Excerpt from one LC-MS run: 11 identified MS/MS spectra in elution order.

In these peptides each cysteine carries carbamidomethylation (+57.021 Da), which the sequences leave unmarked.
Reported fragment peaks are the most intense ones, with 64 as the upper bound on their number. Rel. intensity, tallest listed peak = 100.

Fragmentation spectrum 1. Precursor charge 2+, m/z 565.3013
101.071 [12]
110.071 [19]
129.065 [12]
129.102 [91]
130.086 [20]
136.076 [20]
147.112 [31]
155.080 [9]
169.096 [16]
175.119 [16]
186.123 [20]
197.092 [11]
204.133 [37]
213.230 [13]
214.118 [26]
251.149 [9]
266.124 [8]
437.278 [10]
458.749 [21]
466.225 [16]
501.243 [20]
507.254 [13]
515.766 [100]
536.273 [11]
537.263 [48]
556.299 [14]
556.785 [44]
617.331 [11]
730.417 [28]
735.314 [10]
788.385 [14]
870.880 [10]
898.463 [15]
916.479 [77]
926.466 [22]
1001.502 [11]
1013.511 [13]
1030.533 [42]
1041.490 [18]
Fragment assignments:
147.112	y(1) +K
204.133	y(2) +G
617.331	y(5) +RQE
730.417	y(6) +L
916.479	y(8) +GE
458.749	y(8)++
1030.533	y(9) +N
515.766	y(9)++
214.118	b(2) +VN
926.466	b(8)
129.102	y(1)-H2O
130.086	y(1)-NH3
898.463	y(8)-H2O
507.254	y(9)-NH3++
197.092	b(2)-NH3
186.123	a(2)
556.299	precursor-H2O++
556.785	precursor-NH3++
101.071	Imm-Q
Interpretation: VNGELRQEGK [near certain]
Monoisotopic mass: 1128.5887 Da
Mass error: -0.6 ppm
Share of listed intensity explained: 68%
Bonds covered: 6 of 9
Species: Mus musculus
Order not shown by the fragments: G3-E4, R6-E8

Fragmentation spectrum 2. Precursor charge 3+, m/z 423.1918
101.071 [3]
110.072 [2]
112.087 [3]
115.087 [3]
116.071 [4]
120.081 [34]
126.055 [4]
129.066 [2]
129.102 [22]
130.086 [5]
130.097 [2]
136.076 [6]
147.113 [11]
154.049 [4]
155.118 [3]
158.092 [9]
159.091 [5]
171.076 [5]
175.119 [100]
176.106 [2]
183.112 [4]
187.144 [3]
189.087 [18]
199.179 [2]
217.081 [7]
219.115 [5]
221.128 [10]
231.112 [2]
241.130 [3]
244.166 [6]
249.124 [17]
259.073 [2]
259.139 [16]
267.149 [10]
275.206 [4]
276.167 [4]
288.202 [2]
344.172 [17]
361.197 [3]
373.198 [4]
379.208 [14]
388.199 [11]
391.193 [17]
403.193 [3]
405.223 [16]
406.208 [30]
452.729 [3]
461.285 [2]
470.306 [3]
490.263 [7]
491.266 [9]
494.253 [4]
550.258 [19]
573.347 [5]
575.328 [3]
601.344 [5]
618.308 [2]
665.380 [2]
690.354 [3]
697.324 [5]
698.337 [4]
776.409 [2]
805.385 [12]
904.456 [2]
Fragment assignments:
147.113	y(1) +K
275.206	y(2) +K
461.285	y(3) +W
575.328	y(4) +N
690.354	y(5) +D
805.385	y(6) +D
403.193	y(6)++
904.456	y(7) +V
452.729	y(7)++
217.081	b(2) +SE
129.102	y(1)-H2O
130.086	y(1)-NH3
189.087	a(2)
159.091	Imm-W
Interpretation: SEM[+15.9949]VDDNWKK [very likely]
Monoisotopic mass: 1266.5551 Da
Mass error: -1.2 ppm
Share of listed intensity explained: 18%
Bonds covered: 8 of 9
Species: Mus musculus
Order not shown by the fragments: S1-E2

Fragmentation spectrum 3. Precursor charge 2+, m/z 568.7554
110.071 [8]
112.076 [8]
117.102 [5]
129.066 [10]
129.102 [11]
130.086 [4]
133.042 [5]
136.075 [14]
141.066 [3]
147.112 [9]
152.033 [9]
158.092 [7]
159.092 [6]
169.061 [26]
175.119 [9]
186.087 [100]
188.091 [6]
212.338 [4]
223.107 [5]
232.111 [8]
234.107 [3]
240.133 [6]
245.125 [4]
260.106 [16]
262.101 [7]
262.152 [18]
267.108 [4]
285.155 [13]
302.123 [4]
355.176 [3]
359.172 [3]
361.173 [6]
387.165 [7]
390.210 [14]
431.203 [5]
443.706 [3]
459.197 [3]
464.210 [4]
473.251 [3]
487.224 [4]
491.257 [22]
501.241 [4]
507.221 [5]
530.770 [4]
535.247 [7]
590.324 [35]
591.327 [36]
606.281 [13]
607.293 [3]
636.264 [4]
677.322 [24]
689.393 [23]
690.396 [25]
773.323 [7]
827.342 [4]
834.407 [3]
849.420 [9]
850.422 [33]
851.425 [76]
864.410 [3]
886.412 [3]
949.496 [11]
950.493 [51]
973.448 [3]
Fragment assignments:
147.112	y(1) +K
507.221	y(4) +NMD
636.264	y(5) +E
773.323	y(6) +H
387.165	y(6)++
886.412	y(7) +L
443.706	y(7)++
487.224	y(8)++ +S
501.241	b(4)
129.102	y(1)-H2O
130.086	y(1)-NH3
223.107	a(2)
473.251	a(4)
110.071	Imm-H
136.075	Imm-Y
Interpretation: YSLHENMDK [very likely]
Monoisotopic mass: 1135.4968 Da
Mass error: -0.5 ppm
Share of listed intensity explained: 12%
Bonds covered: 6 of 8
Species: Mus musculus
Order not shown by the fragments: N6-D8
Likely interfering peptide: GQVCVVTGASR, charge 2, m/z 567.29; its peaks: y(1) 175.119, b(2) 186.087, y(2) 262.152, b(3) 285.155, y(4) 390.210, y(5) 491.257, y(6) 590.324, y(7) 689.393, y(8) 849.420

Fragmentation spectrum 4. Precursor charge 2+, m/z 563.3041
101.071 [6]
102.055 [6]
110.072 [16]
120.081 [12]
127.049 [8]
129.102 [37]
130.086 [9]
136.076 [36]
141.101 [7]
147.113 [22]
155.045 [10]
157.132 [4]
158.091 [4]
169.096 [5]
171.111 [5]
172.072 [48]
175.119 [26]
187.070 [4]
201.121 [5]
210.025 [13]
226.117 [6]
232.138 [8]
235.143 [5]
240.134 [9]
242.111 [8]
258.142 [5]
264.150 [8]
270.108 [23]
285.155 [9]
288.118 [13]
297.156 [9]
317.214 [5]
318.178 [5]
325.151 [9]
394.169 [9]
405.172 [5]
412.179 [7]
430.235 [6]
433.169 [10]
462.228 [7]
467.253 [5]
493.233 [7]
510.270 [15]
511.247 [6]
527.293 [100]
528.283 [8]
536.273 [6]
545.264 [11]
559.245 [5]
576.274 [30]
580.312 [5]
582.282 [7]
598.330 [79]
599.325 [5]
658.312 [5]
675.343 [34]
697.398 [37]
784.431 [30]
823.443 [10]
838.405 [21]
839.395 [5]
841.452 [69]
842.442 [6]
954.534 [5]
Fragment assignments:
175.119	y(1) +R
527.293	y(5)
598.330	y(6) +A
697.398	y(7) +V
784.431	y(8) +S
841.452	y(9) +G
954.534	y(10) +L
172.072	b(2) +GN
285.155	b(3) +L
528.283	b(6) +GSV
158.091	y(1)-NH3
823.443	y(9)-H2O
155.045	b(2)-NH3
325.151	b(4)-NH3
412.179	b(5)-NH3
510.270	b(6)-H2O
511.247	b(6)-NH3
582.282	b(7)-NH3
141.101	internal AP-CO
169.096	internal AP
171.111	internal LG
240.134	internal LGS-H2O
258.142	internal LGS
Interpretation: GNLGSVAPPASR [near certain]
Monoisotopic mass: 1124.5938 Da
Mass error: -0.2 ppm
Share of listed intensity explained: 53%
Bonds covered: 7 of 11
Species: Mus musculus
Order not shown by the fragments: G1-N2, P8-S11

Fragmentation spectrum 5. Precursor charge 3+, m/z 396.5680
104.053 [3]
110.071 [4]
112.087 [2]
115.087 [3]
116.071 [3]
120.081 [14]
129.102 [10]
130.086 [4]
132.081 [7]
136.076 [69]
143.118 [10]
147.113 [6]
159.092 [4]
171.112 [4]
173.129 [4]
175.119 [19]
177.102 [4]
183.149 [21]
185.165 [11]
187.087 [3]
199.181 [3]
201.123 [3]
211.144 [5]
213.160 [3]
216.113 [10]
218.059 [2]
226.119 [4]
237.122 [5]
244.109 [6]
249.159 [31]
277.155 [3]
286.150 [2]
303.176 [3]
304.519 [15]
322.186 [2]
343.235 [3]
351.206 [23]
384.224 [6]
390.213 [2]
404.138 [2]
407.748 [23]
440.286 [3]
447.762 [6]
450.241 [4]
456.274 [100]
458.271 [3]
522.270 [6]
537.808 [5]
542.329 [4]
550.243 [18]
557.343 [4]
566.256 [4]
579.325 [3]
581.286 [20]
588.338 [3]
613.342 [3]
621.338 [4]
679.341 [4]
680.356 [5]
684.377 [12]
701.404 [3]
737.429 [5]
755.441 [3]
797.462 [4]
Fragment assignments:
175.119	y(1) +R
701.404	y(6)
351.206	y(6)++
407.748	y(7)++ +I
456.274	y(8)++ +P
304.519	y(8)+++
537.808	y(9)++ +Y
277.155	b(2) +LY
286.150	y(2)-H2O
613.342	y(5)-NH3
684.377	y(6)-NH3
797.462	y(7)-NH3
447.762	y(8)-NH3++
249.159	a(2)
183.149	internal PI-CO
211.144	internal PI
112.087	Imm-R-NH3
136.076	Imm-Y
Interpretation: LYPIAGRLER [near certain]
Monoisotopic mass: 1186.6822 Da
Mass error: -0.1 ppm
Share of listed intensity explained: 59%
Bonds covered: 5 of 9
Species: Mus musculus
Order not shown by the fragments: A5-E9

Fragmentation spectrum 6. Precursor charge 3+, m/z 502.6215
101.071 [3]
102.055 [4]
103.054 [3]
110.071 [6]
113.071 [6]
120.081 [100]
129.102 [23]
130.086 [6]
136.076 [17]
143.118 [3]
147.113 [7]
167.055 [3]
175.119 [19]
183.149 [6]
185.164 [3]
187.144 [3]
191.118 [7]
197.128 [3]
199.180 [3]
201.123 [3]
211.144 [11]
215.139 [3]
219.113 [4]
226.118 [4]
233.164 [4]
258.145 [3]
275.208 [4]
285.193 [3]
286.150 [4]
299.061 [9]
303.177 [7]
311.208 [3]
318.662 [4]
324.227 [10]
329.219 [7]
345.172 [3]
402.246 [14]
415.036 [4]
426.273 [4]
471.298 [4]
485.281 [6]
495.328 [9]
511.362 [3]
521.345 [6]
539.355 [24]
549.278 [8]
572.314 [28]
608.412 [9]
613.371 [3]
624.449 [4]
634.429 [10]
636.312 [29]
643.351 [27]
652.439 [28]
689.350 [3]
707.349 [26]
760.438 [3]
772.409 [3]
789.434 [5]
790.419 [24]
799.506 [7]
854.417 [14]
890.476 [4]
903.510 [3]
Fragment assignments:
175.119	y(1) +R
303.177	y(2) +Q
402.246	y(3) +V
549.278	y(4) +M[+15.9949]
636.312	y(5) +S
318.662	y(5)++
707.349	y(6) +A
854.417	y(7) +F
329.219	b(3) +KTV
426.273	b(4) +P
539.355	b(5) +L
652.439	b(6) +L
799.506	b(7) +F
286.150	y(2)-NH3
485.281	y(4)-CH4SO
572.314	y(5)-CH4SO
643.351	y(6)-CH4SO
345.172	y(6)-H2O++
790.419	y(7)-CH4SO
903.510	y(8)-CH4SO
311.208	b(3)-H2O
521.345	b(5)-H2O
634.429	b(6)-H2O
511.362	a(5)
624.449	a(6)
183.149	internal PL-CO
191.118	internal FA-CO
197.128	internal VP
201.123	internal TV
211.144	internal PL
219.113	internal FA
324.227	internal PLL
471.298	internal PLLF
101.071	Imm-Q
120.081	Imm-F
Interpretation: KTVPLLFASM[+15.9949]VQR [near certain]
Monoisotopic mass: 1504.8436 Da
Mass error: -0.6 ppm
Share of listed intensity explained: 75%
Bonds covered: 10 of 12
Species: Mus musculus
Order not shown by the fragments: K1-V3

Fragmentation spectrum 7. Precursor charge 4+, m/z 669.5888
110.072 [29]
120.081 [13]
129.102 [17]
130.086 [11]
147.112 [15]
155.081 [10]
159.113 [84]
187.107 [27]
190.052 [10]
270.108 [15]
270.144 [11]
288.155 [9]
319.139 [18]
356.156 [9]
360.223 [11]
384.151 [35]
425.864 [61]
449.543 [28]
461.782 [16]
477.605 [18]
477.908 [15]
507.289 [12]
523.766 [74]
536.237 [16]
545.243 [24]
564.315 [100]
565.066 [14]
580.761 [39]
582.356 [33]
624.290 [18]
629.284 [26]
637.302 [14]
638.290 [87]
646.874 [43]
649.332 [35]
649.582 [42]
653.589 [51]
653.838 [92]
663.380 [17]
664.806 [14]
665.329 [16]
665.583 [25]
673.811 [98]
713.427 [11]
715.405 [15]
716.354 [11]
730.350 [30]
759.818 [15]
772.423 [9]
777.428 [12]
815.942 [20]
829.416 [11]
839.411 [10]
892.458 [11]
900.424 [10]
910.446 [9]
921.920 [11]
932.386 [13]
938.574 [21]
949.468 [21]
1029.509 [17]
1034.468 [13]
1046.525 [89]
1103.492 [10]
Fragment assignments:
461.782	y(8)++
582.356	y(10)++ +QL
646.874	y(11)++ +E
715.405	y(12)++ +H
772.423	y(13)++ +N
815.942	y(14)++ +S
190.052	b(1) +[+42.0106]-M[+15.9949]
932.386	b(7)
653.589	precursor-CH4SO++++
665.329	precursor-NH3++++
110.072	Imm-H
653.838	precursor-CH4SO++++ iso1
665.583	precursor-NH3++++ iso1
Interpretation: [+42.0106]-M[+15.9949]DDQRDLISNHEQLPILGNRPR [very likely]
Monoisotopic mass: 2674.3245 Da
Mass error: +0.6 ppm
Share of listed intensity explained: 22%
Bonds covered: 8 of 21
Species: Mus musculus
Order not shown by the fragments: D2-L7, Q13-L14, P15-R22

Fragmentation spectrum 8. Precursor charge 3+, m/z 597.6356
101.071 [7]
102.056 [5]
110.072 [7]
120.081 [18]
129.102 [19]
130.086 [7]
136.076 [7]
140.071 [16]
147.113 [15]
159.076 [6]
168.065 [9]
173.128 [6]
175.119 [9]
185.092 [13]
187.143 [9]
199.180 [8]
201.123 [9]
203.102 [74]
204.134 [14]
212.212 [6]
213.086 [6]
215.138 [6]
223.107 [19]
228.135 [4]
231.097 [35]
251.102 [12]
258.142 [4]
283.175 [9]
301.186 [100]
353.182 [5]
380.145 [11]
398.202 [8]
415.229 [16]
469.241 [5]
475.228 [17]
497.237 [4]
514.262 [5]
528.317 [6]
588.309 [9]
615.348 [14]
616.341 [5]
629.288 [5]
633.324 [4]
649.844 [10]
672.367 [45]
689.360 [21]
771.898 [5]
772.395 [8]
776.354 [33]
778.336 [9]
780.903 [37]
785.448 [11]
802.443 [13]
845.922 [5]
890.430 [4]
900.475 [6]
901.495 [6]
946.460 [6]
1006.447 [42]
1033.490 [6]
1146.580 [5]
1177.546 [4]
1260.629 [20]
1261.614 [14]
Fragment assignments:
147.113	y(1) +K
204.134	y(2) +G
301.186	y(3) +P
415.229	y(4) +N
528.317	y(5) +L
615.348	y(6) +S
672.367	y(7) +G
785.448	y(8) +L
900.475	y(9) +D
780.903	y(14)++
231.097	b(2) +TE
778.336	b(6)
1006.447	b(8) +LD
129.102	y(1)-H2O
130.086	y(1)-NH3
283.175	y(3)-H2O
398.202	y(4)-NH3
771.898	y(14)-H2O++
772.395	y(14)-NH3++
213.086	b(2)-H2O
203.102	a(2)
173.128	internal SL-CO
201.123	internal SL
228.135	internal LN
258.142	internal LGS
514.262	internal DREL
102.056	Imm-E
120.081	Imm-F
Interpretation: TEFDRELDLGSLNPGK [near certain]
Monoisotopic mass: 1789.8846 Da
Mass error: +0.2 ppm
Share of listed intensity explained: 61%
Bonds covered: 11 of 15
Species: Mus musculus
Order not shown by the fragments: T1-E2, F3-E6

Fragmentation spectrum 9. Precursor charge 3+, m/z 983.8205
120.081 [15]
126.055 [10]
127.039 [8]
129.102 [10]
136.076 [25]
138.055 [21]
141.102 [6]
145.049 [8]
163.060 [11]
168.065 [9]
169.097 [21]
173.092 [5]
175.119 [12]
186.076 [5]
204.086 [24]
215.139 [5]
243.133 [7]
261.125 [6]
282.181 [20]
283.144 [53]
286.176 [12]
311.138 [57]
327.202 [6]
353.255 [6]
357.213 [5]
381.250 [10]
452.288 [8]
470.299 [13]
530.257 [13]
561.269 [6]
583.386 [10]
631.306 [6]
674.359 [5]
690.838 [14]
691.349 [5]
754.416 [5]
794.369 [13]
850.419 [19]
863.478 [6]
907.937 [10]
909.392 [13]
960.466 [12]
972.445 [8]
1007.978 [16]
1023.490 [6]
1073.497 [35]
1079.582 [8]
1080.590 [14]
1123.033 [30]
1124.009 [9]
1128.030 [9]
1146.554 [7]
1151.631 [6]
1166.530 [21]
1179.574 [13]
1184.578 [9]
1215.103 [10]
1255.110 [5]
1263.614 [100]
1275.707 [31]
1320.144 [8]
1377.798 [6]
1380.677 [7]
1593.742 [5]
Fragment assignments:
175.119	y(1) +R
863.478	y(9)
1023.490	y(10) +C
1380.677	y(13) +PPY
690.838	y(13)++
850.419	y(15)++ +RY
907.937	y(16)++ +D
972.445	y(17)++ +E
1007.978	y(18)++ +A
1073.497	y(19)++ +M
1123.033	y(20)++ +V
1179.574	y(21)++ +L
1215.103	y(22)++ +A
1263.614	y(23)++ +P
1320.144	y(24)++ +I
311.138	b(2) +YF
1255.110	y(23)-NH3++
283.144	a(2)
141.102	internal PA-CO
169.097	internal PA
261.125	internal YP
282.181	internal IPA
381.250	internal PALV
120.081	Imm-F
136.076	Imm-Y
Interpretation: YFIPALVMAEDRYPPYCGGGGFLLSR [near certain]
Monoisotopic mass: 2948.4353 Da
Mass error: +1.5 ppm
Share of listed intensity explained: 57%
Bonds covered: 14 of 25
Species: Mus musculus
Order not shown by the fragments: Y1-F2, R12-Y13, P14-Y16, G18-S25

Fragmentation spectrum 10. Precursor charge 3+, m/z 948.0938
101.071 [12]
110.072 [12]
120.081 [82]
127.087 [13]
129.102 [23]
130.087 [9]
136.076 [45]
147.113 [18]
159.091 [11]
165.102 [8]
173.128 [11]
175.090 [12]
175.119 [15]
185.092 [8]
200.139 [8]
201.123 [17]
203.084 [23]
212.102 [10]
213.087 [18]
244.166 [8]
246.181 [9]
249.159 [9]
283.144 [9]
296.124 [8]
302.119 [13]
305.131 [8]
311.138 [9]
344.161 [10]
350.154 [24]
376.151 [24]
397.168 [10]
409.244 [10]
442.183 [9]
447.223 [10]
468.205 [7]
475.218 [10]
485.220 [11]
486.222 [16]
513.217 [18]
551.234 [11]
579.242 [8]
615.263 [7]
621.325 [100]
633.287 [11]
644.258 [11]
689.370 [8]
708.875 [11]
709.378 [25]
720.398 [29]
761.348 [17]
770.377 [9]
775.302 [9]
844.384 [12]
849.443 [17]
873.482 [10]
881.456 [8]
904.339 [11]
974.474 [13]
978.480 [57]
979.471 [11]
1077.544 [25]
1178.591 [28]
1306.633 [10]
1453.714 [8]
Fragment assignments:
147.113	y(1) +K
246.181	y(2) +V
409.244	y(3) +Y
621.325	y(5) +PD
720.398	y(6) +V
849.443	y(7) +E
978.480	y(8) +E
1077.544	y(9) +V
1178.591	y(10) +T
1306.633	y(11) +Q
1453.714	y(12) +F
203.084	b(2) +AM
350.154	b(3) +F
513.217	b(4) +Y
644.258	b(5) +M
775.302	b(6) +M
904.339	b(7) +E
129.102	y(1)-H2O
130.087	y(1)-NH3
175.090	a(2)
485.220	a(4)
173.128	internal TV-CO
185.092	internal PS
201.123	internal TV
213.087	internal PD
283.144	internal FY-CO
311.138	internal FY
376.151	internal PDY
442.183	internal MFY
475.218	internal VPDY
486.222	internal PSETA
633.287	internal PSETAF
101.071	Imm-Q
120.081	Imm-F
136.076	Imm-Y
Interpretation: AMFYMMEPSETAFQTVEEVPDYVK [near certain]
Monoisotopic mass: 2841.2587 Da
Mass error: +0.3 ppm
Share of listed intensity explained: 70%
Bonds covered: 17 of 23
Species: Mus musculus
Order not shown by the fragments: A1-M2, P8-A12, P20-D21

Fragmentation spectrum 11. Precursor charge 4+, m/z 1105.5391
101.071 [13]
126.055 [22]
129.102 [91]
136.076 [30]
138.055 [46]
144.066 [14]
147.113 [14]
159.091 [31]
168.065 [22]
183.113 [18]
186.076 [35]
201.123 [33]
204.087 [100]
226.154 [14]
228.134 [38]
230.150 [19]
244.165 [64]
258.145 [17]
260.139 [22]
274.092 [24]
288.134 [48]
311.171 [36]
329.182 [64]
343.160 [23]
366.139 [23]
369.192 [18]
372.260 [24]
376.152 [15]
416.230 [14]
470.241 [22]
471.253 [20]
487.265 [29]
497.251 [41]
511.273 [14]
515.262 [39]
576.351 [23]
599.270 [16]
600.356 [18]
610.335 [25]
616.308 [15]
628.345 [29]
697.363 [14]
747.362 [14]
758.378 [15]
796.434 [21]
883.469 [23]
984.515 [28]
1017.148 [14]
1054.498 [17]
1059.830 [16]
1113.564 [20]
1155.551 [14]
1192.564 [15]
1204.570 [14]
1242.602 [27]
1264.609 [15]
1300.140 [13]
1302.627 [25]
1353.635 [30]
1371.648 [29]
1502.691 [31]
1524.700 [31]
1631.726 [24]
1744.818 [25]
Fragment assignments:
147.113	y(1) +K
244.165	y(2) +P
372.260	y(3) +K
576.351	y(5) +GF
796.434	y(7) +GY
883.469	y(8) +S
984.515	y(9) +T
1113.564	y(10) +E
1242.602	y(11) +E
1371.648	y(12) +E
1502.691	y(13) +M
1631.726	y(14) +E
1744.818	y(15) +L
1054.498	y(18)++ +SYI
1353.635	y(24)++
1524.700	y(28)++
1264.609	y(34)+++
228.134	b(3) +AGV
329.182	b(4) +T
515.262	b(5) +W
628.345	b(6) +L
129.102	y(1)-H2O
226.154	y(2)-H2O
311.171	b(4)-H2O
497.251	b(5)-H2O
610.335	b(6)-H2O
697.363	b(7)-H2O
101.071	a(2)
487.265	a(5)
183.113	internal VT-H2O
201.123	internal VT
230.150	internal TK
258.145	internal GVT
260.139	internal TW-CO
288.134	internal TW
343.160	internal PSGT
416.230	internal WTK
599.270	internal PSDEGI
136.076	Imm-Y
159.091	Imm-W
Interpretation: AGVTWLSLQWTKPSGTPSDEGISYILEMEEETSGYGFKPK [near certain]
Monoisotopic mass: 4418.1304 Da
Mass error: -0.7 ppm
Share of listed intensity explained: 68%
Bonds covered: 20 of 39
Species: Mus musculus
Order not shown by the fragments: A1-V3, S7-K12, P13-T16, P17-I22, S23-I25, G34-Y35, G36-F37

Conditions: Organism: Mus musculus. The digestion used trypsin.